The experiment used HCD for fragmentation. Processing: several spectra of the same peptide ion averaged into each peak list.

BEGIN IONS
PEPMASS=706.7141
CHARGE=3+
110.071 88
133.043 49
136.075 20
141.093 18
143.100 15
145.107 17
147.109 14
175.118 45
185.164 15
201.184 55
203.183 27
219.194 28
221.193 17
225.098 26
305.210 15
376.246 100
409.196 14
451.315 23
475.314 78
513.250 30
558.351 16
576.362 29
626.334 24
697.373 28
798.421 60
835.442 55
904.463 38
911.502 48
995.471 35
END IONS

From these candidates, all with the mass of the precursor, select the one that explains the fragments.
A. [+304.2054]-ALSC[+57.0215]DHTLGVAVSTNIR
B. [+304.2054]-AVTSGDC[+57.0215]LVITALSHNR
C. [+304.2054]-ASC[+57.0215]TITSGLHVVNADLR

(B)
Count of matched b and y ions: 3 for A, 11 for B and 2 for C.

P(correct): 99%
Ion assignments: {"175.118": "y1", "513.250": "y4", "626.334": "y5", "697.373": "y6", "798.421": "y7", "911.502": "y8", "376.246": "b1", "475.314": "b2", "576.362": "b3", "835.442": "b6", "995.471": "b7", "409.196": "y3-NH3", "558.351": "b3-H2O", "225.098": "internal SH", "110.071": "H immonium", "133.043": "C(cam) immonium", "305.210": "tag ion"}